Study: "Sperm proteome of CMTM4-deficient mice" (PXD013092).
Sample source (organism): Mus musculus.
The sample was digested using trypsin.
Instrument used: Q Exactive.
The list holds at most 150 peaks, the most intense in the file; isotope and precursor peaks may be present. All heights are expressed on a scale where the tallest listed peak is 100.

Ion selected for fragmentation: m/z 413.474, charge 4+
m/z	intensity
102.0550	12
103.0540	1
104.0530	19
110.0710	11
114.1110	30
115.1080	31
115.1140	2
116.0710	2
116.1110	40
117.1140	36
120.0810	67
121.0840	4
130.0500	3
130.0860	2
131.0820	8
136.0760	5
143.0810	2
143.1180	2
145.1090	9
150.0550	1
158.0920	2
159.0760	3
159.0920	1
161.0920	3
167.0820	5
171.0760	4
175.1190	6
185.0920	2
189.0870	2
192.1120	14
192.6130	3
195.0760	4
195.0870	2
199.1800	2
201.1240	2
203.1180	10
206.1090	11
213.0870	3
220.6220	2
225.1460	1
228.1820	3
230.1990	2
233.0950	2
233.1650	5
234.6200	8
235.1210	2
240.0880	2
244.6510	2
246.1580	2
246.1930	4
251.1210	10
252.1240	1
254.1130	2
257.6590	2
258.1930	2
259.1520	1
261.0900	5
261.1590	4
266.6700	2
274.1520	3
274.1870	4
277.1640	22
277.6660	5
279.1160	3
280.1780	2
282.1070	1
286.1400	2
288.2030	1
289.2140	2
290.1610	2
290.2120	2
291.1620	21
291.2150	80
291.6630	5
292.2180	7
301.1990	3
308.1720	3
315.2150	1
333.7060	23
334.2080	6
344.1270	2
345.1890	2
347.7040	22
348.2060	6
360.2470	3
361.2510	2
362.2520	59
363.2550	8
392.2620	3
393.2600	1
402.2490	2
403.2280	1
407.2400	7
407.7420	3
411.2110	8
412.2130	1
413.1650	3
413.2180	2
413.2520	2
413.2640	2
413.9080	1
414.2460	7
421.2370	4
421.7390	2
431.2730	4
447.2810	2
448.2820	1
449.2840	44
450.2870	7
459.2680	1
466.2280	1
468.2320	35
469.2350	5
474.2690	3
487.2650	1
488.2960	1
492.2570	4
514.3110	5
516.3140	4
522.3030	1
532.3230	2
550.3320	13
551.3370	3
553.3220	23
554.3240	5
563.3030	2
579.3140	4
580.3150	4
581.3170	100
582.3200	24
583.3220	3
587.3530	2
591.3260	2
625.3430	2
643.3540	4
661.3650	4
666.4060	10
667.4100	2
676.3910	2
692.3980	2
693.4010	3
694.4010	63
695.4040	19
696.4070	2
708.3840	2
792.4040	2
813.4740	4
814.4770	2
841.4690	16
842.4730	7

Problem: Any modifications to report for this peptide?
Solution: Yes. Modification entry: an iTRAQ 4-plex tag on the N-terminus and an iTRAQ 4-plex tag on K12.

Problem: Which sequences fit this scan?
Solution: [iTRAQ4plex]-EHGLIFMETSAK[iTRAQ4plex]
Est. probability: 99%
Other contenders: none close

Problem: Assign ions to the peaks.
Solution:
581.32 b4
291.22 y1
120.08 immonium F
694.40 b5
362.25 y2
449.28 y3
116.11 reporter
117.11 reporter
468.23 b3
115.11 reporter
114.11 reporter
582.32 b4 iso1
553.32 a4
347.70 b5++
291.16 b4++
695.40 b5 iso1
104.05 immonium M
841.47 b6
550.33 y4
102.06 immonium E
206.11 b2++
110.07 immonium H
251.12 internal FM-CO
666.41 a5
145.11 tag ion
363.26 y2 iso1
131.08 internal SA-CO
234.62 b3++
411.21 b2
450.29 y3 iso1
842.47 b6 iso1
292.22 y1 iso1
348.21 b5++ iso1
469.24 b3 iso1
291.66 b4++ iso1
261.09 internal ME
554.32 a4 iso1
233.17 internal IF-CO
813.47 a6
171.08 internal TS-H2O
121.08 immonium F iso1
274.19 y1-NH3
431.27 y3-H2O
421.24 b6++
261.16 internal IF
661.37 y5-H2O
279.12 internal FM
161.09 internal TS-CO
274.15 b1
583.32 b4 iso2
308.17 internal HGL
551.34 y4 iso1
159.08 internal SA
667.41 a5 iso1
696.41 b5 iso2
421.74 b6++ iso1
532.32 y4-H2O
563.30 b4-H2O
189.09 internal TS
233.10 internal ME-CO
195.09 internal HG
246.16 a1
792.40 y6-H2O
115.11 reporter
676.39 b5-H2O
814.48 a6 iso1
345.19 y11++++
235.12 b3++ iso1
225.15 y3++
412.21 b2 iso1
252.12 internal FM-CO iso1